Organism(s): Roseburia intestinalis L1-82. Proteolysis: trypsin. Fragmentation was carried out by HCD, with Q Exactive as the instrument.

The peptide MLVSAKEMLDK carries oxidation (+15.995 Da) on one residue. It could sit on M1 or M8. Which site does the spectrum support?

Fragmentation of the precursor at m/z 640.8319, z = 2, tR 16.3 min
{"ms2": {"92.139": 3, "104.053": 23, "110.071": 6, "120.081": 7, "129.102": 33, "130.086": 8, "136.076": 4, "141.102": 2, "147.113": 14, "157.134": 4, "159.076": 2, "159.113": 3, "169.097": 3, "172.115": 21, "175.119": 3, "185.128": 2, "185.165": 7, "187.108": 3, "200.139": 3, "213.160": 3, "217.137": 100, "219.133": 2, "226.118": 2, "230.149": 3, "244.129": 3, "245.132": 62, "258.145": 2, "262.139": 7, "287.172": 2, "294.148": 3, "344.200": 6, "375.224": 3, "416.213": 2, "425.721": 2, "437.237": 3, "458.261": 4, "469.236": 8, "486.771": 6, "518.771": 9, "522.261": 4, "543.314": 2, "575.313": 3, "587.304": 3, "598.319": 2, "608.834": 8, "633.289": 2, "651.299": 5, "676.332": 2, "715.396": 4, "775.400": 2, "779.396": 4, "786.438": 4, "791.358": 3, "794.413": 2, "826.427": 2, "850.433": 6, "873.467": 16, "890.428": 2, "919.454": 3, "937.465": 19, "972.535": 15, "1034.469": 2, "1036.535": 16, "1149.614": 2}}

The modified residue is M8: MLVSAKEM[Oxidation]LDK. M8, not M1, is consistent with b2 at 245.132, y8 at 937.465 and y9 at 1036.535.

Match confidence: 99%
Labelled peaks:
y1	147.113
y2	262.139
y3	375.224
y4	522.261
y5	651.299
y6	779.396
y7	850.433
y7++	425.721
y8	937.465
y8++	469.236
y9	1036.535
y9++	518.771
y10	1149.614
y10++	575.313
b2	245.132
b3	344.200
y1-H2O	129.102
y1-NH3	130.086
y2-H2O	244.129
y4-CH4SO	458.261
y5-CH4SO	587.304
y5-H2O	633.289
y6-CH4SO	715.396
y7-CH4SO	786.438
y8-CH4SO	873.467
y8-H2O	919.454
y8-CH4SO++	437.237
y9-CH4SO	972.535
y9-CH4SO++	486.771
y10-CH4SO++	543.314
a2	217.137
prec-CH4SO++	608.834
SA internal	159.076
VS-CO internal	159.113
VS-H2O internal	169.097
LV-CO internal	185.165
VS internal	187.108
AK internal	200.139
LV internal	213.160
KE-CO internal	230.149
KE internal	258.145
SAK internal	287.172
SAKE internal	416.213
imm. M	104.053